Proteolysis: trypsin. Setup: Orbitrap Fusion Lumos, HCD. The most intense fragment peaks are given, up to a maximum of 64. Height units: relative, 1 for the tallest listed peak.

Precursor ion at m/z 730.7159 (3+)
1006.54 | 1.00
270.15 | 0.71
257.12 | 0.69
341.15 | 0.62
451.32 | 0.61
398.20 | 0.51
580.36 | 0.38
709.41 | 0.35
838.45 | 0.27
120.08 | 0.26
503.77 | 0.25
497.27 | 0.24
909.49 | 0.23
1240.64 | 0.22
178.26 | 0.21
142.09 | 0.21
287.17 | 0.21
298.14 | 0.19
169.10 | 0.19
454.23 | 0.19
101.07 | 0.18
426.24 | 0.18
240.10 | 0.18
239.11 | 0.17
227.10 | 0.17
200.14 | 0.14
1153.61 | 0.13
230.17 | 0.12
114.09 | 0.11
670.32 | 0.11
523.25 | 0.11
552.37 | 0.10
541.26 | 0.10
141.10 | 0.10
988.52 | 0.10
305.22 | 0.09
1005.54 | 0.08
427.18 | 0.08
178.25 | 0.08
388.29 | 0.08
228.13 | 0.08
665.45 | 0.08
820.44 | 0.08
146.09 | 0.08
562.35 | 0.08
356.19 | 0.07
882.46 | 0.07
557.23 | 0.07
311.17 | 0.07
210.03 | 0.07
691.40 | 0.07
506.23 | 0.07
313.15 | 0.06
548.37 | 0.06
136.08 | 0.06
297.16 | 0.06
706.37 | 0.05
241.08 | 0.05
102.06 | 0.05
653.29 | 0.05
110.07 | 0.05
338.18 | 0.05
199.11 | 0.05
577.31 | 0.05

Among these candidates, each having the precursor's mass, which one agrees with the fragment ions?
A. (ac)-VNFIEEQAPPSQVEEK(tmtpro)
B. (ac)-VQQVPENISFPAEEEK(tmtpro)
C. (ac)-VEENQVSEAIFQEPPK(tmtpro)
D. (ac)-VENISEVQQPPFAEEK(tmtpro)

Which one? B, (ac)-VQQVPENISFPAEEEK(tmtpro). b and y ion matches: 4 for A, 14 for B, 3 for C and 4 for D.

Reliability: very high
Annotated peaks:
  101.07 immonium Q
  102.06 immonium E
  114.09 a1
  120.08 immonium F
  141.10 internal-PA-CO
  142.09 b1
  169.10 internal-PA
  199.11 internal-PE-CO
  200.14 internal-QV-CO
  227.10 internal-PE
  228.13 internal-QV
  257.12 internal-QQ
  270.15 b2
  298.14 internal-PAE
  305.22 tag ion
  341.15 internal-PEN
  356.19 internal-QQV
  398.20 b3
  427.18 internal-PAEE
  451.32 y1
  454.23 internal-QVPE
  497.27 b4
  503.77 y6(2+)
  541.26 internal-PENIS
  562.35 y2-H2O
  577.31 y7(2+)
  580.36 y2
  691.40 y3-H2O
  709.41 y3
  820.44 y4-H2O
  838.45 y4
  909.49 y5
  988.52 y6-H2O
  1006.54 y6
  1153.61 y7
  1240.64 y8